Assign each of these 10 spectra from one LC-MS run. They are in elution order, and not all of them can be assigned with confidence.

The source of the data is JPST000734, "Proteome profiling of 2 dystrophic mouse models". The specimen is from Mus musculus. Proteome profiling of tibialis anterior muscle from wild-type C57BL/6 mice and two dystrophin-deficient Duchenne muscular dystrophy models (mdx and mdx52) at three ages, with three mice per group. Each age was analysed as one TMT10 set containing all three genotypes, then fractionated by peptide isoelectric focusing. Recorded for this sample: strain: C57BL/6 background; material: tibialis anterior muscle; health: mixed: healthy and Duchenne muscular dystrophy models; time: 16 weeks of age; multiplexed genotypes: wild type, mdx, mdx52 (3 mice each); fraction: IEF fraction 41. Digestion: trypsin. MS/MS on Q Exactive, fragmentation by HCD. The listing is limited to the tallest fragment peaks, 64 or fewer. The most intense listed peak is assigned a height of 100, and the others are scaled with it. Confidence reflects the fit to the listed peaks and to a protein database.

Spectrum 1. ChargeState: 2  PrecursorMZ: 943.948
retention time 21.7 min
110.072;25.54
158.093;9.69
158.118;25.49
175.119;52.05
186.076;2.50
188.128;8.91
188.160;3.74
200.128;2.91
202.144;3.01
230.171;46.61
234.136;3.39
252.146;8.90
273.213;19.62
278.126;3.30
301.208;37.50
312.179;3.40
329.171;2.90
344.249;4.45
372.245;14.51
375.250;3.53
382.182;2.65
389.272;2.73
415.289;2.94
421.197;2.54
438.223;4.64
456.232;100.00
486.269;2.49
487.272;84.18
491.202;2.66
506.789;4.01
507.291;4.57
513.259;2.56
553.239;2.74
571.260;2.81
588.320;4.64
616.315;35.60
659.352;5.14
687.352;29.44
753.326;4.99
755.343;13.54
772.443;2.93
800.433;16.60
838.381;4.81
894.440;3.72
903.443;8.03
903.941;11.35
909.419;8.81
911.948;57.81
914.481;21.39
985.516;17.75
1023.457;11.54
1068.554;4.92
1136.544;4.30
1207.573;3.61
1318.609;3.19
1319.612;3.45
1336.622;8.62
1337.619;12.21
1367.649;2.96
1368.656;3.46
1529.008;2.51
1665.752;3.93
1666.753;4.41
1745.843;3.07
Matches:
  [TMT6plex]-AADEALNAM[Oxidation]PSN[Deamidated]GSHR: high, 90%
Peak assignments:
mz,ion
456.232,y4+
487.272,b3+
911.948,precursor-CH4SO++
175.119,y1+
230.171,cleaved tag
301.208,b1+
616.315,b4+
687.352,b5+
110.072,imm H
914.481,b7+
273.213,a1+
985.516,b8+
800.433,b6+
372.245,b2+
755.343,y7+
1337.619,y13-CH4SO+ M+1
1023.457,y10-CH4SO+
158.093,y1-NH3+
909.419,y9-CH4SO+
1336.622,y13-CH4SO+
1068.554,b9-CH4SO+
838.381,y8-CH4SO+
438.223,y4-H2O+
588.320,a4+
344.249,a2+
1136.544,y11-CH4SO+
312.179,y2+
772.443,a6+
571.260,y5+
382.182,y3-NH3+

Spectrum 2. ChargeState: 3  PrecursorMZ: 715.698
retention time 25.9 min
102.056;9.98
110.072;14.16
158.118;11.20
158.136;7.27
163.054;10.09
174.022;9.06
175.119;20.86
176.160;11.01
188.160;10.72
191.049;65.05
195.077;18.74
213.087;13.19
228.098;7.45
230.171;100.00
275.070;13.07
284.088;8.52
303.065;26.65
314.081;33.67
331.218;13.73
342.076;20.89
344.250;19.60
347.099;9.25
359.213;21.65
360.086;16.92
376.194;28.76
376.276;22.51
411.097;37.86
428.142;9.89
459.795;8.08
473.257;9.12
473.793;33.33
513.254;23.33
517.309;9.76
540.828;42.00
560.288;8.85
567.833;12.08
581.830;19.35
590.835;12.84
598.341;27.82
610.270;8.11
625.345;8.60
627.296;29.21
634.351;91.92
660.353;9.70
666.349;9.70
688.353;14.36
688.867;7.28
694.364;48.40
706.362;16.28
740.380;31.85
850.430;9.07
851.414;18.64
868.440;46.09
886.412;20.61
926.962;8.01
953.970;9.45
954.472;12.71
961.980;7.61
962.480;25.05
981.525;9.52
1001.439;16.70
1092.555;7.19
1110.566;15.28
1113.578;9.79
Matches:
  [TMT6plex]-ENSQM[Oxidation]DDK[TMT6plex]W[Dioxidation]EK[TMT6plex]: low, 40%
Peak assignments:
mz,ion
230.171,cleaved tag
694.364,precursor-CH4SO+++
540.828,y4++
598.341,y5++
376.276,y1+
359.213,b1+
886.412,b6-CH4SO+
1001.439,b7-CH4SO+
706.362,y3-NH3+
688.353,b4+
331.218,a1+
102.056,imm E
660.353,a4+
473.257,b2+
560.288,b3+

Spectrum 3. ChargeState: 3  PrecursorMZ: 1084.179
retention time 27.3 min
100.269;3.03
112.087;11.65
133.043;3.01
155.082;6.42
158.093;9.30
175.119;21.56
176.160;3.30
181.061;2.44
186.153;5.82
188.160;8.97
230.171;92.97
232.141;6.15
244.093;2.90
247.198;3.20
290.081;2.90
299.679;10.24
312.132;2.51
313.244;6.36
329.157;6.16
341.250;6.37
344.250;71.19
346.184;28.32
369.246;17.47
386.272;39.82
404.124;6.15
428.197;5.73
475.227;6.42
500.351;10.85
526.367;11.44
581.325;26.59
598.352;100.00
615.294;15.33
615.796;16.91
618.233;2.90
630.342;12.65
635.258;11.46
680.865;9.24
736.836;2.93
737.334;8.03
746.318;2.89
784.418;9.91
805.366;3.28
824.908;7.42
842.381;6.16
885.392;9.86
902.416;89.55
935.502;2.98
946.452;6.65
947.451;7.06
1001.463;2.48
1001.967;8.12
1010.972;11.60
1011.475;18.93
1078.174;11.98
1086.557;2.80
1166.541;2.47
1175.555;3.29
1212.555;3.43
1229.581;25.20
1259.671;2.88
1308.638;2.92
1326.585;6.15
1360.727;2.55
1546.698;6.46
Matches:
  [TMT6plex]-RPDGEGC[Carbamidomethyl]IDENEC[Carbamidomethyl]QTK[TMT6plex]PGIC[Carbamidomethyl]ENGR isolated at M+1: very high, 99%
Peak assignments:
mz,ion
598.352,b3+
230.171,cleaved tag
902.416,y8+
386.272,b1+
346.184,y3+
581.325,b3-NH3+
1229.581,b9+
175.119,y1+
1011.475,y15++ M+1
615.796,b9++ M+1
615.294,b9++
630.342,y9++
1078.174,precursor-NH3+++
112.087,imm R-NH3
1010.972,y15++
635.258,y5+
299.679,b3++
784.418,b5+
885.392,y8-NH3+
158.093,y1-NH3+
680.865,y10++
1001.967,y15-H2O++
737.334,b11++ M+1
824.908,y12++
946.452,y14++
155.082,internal-PG
475.227,y4+
329.157,y3-NH3+
1326.585,y21++
404.124,internal-NEC[Carbamidomethyl]
232.141,y2+
428.197,internal-PGIC[Carbamidomethyl]
1212.555,b9-NH3+
805.366,y7+
133.043,imm C(cam)
736.836,b11++
290.081,internal-EC[Carbamidomethyl]
618.233,y5-NH3+
244.093,internal-EN
1259.671,y9+
1360.727,y10+
1001.463,b7+

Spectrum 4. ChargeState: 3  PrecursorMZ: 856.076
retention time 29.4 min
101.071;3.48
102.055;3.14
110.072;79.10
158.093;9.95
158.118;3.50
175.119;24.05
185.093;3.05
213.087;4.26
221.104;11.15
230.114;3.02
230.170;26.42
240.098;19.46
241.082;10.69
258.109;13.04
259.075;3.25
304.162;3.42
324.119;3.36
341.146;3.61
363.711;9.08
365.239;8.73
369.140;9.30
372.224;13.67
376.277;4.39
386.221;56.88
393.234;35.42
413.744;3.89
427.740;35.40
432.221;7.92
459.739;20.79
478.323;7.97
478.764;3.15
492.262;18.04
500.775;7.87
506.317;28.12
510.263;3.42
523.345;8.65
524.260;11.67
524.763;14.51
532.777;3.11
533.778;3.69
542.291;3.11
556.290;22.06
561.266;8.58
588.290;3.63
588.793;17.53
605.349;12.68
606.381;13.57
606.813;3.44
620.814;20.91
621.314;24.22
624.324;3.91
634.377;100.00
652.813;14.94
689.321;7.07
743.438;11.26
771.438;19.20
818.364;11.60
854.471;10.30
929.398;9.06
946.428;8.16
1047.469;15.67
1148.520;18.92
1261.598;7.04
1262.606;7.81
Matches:
  [TMT6plex]-YIQHM[Oxidation]EQELTTQEQEQER isolated at M+1: very high, 99%
Peak assignments:
mz,ion
634.377,b3+
110.072,imm H
386.221,b4++
393.234,b1+
506.317,b2+
230.170,cleaved tag
175.119,y1+
459.739,b5++
240.098,internal-EQ-H2O
771.438,b4+
1148.520,y9+
588.793,b7++ M+1
1047.469,y8+
652.813,b8++
524.763,b6++ M+1
606.381,a3+
258.109,internal-EQ
524.260,b6++
818.364,y6+
743.438,a4+
854.471,b5-CH4SO+
158.093,y1-NH3+
929.398,y7-NH3+
365.239,a1+
561.266,y4+
946.428,y7+
478.323,a2+
432.221,y3+
1262.606,y10+ M+1
689.321,y5+
1261.598,y10+
588.290,b7++
101.071,imm Q
304.162,y2+
102.055,imm E
230.114,internal-TQ

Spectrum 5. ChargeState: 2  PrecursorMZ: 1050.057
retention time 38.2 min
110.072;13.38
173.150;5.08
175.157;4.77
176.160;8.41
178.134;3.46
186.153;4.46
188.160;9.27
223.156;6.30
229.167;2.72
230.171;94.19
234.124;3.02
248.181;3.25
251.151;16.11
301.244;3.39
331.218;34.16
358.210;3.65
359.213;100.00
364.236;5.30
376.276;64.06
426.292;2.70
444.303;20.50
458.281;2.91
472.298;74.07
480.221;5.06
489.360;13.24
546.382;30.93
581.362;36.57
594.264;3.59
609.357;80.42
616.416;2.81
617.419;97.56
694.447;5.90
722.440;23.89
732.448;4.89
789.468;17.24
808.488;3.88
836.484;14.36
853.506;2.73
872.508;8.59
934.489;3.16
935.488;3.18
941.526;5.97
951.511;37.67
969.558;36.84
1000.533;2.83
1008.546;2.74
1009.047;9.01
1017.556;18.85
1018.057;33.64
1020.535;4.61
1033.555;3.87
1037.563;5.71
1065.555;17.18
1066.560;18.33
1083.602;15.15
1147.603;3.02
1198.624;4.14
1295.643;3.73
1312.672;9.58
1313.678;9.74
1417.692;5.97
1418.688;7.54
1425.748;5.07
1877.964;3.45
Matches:
  [TMT6plex]-ELHLNDNPM[Oxidation]GDAGLK[TMT6plex] isolated at M+1: high, 90%
  [TMT6plex]-ELHLNDNP[Oxidation]MGDAGLK[TMT6plex] isolated at M+1: very low, 5%
Same sequence; the site is what is uncertain.
Peak assignments, taking the likeliest candidate:
mz,ion
359.213,b1+
617.419,y4+
230.171,cleaved tag
609.357,b3+
472.298,b2+
376.276,y1+
951.511,b6+
969.558,y8-CH4SO+
581.362,a3+
331.218,a1+
1018.057,precursor-CH4SO++ M+1
546.382,y3+
722.440,b4+
444.303,a2+
1017.556,precursor-CH4SO++
1066.560,b7+ M+1
789.468,y6+
1065.555,b7+
251.151,internal-LH
1083.602,y9-CH4SO+
836.484,b5+
110.072,imm H
489.360,y2+
1313.678,y11-CH4SO+ M+1
1312.672,y11-CH4SO+
872.508,y7-CH4SO+
1418.688,b11-CH4SO+ M+1
223.156,internal-LH-CO
1417.692,b11-CH4SO+
694.447,a4+
1037.563,a7+
364.236,internal-LHL
1425.748,y12-CH4SO+
480.221,internal-HLND
732.448,y5+
1198.624,y10-CH4SO+
808.488,a5+
1033.555,y8+
935.488,b6-NH3+ M+1
934.489,b6-NH3+
1147.603,y9+

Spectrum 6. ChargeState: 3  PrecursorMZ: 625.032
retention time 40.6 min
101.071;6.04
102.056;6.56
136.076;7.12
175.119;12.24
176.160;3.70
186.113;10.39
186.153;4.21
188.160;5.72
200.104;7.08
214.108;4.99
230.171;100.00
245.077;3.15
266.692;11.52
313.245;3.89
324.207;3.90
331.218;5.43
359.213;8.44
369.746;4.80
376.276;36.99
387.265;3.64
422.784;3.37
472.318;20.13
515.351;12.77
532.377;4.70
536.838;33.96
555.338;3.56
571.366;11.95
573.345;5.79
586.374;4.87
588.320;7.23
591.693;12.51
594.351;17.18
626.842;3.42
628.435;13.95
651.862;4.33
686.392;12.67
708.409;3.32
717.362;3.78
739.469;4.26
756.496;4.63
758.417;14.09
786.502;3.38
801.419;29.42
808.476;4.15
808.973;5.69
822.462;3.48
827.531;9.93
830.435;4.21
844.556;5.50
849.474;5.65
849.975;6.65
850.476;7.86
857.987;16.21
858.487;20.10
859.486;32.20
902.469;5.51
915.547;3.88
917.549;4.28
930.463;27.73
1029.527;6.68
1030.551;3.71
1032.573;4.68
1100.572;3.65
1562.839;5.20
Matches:
  [TMT6plex]-LK[Succinyl]DDEVAQLRK[TMT6plex]: high, 90%
Peak assignments:
mz,ion
230.171,cleaved tag
376.276,y1+
536.838,y7++
801.419,b4+
930.463,b5+
472.318,y6++
594.351,y8++
628.435,y3-NH3+
515.351,y2-NH3+
686.392,b3+
571.366,b2+
266.692,y2++
827.531,y5-NH3+
200.104,internal-AQ
1029.527,b6+
102.056,imm E
101.071,imm Q
902.469,a5+
844.556,y5+
532.377,y2+
756.496,y4-NH3+
651.862,y9++
1100.572,b7+
387.265,y4++
422.784,y5++
245.077,internal-DE

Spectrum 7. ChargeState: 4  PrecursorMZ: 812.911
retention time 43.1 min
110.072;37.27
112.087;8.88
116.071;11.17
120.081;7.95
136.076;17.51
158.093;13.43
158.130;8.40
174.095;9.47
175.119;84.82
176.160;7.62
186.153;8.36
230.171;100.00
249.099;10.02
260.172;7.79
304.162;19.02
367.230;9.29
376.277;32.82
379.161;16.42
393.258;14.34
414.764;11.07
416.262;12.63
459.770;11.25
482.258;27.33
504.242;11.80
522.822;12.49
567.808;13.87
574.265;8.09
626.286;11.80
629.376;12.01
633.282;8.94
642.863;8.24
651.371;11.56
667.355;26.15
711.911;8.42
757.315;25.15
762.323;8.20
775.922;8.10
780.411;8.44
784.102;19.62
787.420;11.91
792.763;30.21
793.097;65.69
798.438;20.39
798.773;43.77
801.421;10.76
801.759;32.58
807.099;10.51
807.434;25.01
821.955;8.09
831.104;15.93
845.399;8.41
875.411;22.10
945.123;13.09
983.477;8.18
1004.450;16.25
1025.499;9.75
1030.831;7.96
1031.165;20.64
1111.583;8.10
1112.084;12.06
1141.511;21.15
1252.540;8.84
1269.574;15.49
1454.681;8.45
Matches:
  [TMT6plex]-HDC[Carbamidomethyl]DLLREQYEEEQEAK[TMT6plex]AELQR isolated at M+1: high, 90%
Peak assignments:
mz,ion
230.171,cleaved tag
175.119,y1+
110.072,imm H
482.258,b2+
757.315,b4+
136.076,imm Y
379.161,b4++
831.104,y18+++
158.093,y1-NH3+
416.262,y3+
522.822,y7++
651.371,y9++
367.230,b1+
112.087,imm R-NH3
780.411,y11++
642.863,y9-NH3++
983.477,b6+

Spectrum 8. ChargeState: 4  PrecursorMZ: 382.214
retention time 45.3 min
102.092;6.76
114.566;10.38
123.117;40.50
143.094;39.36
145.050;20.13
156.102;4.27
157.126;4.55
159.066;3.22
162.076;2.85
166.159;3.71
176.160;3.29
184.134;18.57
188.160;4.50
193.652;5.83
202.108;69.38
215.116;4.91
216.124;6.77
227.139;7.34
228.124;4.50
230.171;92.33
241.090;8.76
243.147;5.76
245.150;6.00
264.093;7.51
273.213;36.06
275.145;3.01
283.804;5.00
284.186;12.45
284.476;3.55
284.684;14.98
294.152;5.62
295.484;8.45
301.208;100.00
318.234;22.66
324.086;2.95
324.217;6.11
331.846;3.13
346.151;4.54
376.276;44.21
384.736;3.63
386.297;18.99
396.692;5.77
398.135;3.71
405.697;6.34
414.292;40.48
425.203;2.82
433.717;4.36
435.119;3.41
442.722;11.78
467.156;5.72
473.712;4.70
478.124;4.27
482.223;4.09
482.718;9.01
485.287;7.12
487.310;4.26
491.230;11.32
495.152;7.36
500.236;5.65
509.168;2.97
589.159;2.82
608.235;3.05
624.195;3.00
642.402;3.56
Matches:
  [TMT6plex]-AILDGNGLEK[TMT6plex] with a calcium ion in place of two protons (+37.947 Da); the site is not settled: high, 90%
Peak assignments:
mz,ion
301.208,b1+
230.171,cleaved tag
376.276,y1+
414.292,b2+
273.213,a1+
386.297,a2+
442.722,y6++
491.230,y7-H2O++
405.697,y5-NH3++
500.236,y7++
433.717,y6-H2O++
642.402,b4+

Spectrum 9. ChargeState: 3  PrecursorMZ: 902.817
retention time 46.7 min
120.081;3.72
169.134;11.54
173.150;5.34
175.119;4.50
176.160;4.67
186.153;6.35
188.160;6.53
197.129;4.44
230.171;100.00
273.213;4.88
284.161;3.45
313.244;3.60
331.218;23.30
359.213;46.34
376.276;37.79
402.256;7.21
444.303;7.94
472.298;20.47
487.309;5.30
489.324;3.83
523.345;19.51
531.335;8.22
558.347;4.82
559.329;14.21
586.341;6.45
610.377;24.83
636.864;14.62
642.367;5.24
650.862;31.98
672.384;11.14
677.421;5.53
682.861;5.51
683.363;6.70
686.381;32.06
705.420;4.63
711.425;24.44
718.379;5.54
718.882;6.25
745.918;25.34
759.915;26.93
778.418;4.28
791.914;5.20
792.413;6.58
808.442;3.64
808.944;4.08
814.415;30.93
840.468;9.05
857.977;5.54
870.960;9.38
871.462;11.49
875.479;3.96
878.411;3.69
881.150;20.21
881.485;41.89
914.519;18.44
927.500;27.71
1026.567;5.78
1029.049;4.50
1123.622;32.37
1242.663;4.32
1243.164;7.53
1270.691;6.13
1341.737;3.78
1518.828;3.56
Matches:
  [TMT6plex]-ELSM[Oxidation]GDK[TMT6plex]EAFPVSETSFK[TMT6plex] isolated at M+1: very high, 99%
Peak assignments:
mz,ion
230.171,cleaved tag
359.213,b1+
881.485,precursor-CH4SO+++ M+1
376.276,y1+
1123.622,y8+
814.415,b6-CH4SO+
927.500,y6+
610.377,y3+
711.425,y4+
331.218,a1+
472.298,b2+
881.150,precursor-CH4SO+++
523.345,y2+
914.519,y12++
559.329,b3+
169.134,internal-PV-CO
840.468,y5+
531.335,a3+
444.303,a2+
683.363,b8++ M+1
792.413,b10++ M+1
718.882,b9++ M+1
1270.691,y9+
1026.567,y7+
718.379,b9++
682.861,b8++
487.309,internal-K[TMT6plex]E
642.367,b4-CH4SO+
791.914,b10++
558.347,internal-K[TMT6plex]EA
197.129,internal-PV
1341.737,y10+
120.081,imm F
878.411,b6+
1518.828,b10-CH4SO+
284.161,internal-PVS

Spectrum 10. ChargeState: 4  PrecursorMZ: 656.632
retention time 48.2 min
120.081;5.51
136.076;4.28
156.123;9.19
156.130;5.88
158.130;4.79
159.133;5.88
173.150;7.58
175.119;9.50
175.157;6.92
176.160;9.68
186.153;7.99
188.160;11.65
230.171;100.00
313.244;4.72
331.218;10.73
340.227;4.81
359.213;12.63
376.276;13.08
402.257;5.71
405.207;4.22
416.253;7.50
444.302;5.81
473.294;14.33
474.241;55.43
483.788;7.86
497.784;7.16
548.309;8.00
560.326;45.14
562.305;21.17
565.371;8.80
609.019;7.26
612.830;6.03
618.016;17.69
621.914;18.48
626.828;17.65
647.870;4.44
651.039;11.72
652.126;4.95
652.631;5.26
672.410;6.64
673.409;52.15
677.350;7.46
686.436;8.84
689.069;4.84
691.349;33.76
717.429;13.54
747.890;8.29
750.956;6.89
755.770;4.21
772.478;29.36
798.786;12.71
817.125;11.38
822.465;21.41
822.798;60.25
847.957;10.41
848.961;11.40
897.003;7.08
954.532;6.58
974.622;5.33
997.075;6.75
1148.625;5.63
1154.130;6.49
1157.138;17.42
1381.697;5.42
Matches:
  [TMT6plex]-EDK[TMT6plex]YEEEIK[TMT6plex]VLSD[Dehydrated]K[TMT6plex]: high, 90%
Peak assignments:
mz,ion
230.171,cleaved tag
474.241,b2+
673.409,y4+
560.326,y3+
691.349,b7++
772.478,y5+
562.305,b5++
621.914,y7++
618.016,b9+++
626.828,b6++
473.294,y2+
717.429,y12+++
376.276,y1+
359.213,b1+
651.039,b10+++
331.218,a1+
686.436,y8++
565.371,y6++
747.890,b8++
416.253,b3++
497.784,b4++
897.003,y11++
750.956,y9++
1381.697,b7+
652.126,precursor-H2O++++
136.076,imm Y
755.770,y13+++